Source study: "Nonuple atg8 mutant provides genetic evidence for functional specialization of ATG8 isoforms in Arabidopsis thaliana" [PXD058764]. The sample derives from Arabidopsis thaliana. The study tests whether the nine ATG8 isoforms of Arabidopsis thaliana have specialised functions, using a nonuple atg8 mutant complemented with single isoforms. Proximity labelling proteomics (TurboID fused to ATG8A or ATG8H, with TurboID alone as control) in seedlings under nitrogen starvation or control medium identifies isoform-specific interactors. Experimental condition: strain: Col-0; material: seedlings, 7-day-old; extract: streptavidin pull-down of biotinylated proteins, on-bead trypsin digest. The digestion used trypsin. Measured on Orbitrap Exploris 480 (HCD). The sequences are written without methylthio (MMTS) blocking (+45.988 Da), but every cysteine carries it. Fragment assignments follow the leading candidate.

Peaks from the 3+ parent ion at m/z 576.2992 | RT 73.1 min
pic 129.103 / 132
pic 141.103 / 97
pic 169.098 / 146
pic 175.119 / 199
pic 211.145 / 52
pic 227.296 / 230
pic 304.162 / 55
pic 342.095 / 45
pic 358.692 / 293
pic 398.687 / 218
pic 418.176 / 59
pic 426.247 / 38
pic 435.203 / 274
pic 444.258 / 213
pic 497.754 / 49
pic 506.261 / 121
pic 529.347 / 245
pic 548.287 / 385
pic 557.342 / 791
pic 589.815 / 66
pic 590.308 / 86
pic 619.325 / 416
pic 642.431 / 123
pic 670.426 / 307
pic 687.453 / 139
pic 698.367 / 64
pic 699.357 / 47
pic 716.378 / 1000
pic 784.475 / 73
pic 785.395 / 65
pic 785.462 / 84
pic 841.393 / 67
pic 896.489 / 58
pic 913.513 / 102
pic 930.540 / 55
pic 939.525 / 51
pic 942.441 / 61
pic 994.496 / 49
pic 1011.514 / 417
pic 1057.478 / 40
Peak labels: none made
Peptide: no peptide assigned
Precursor neutral mass: 1725.876 Da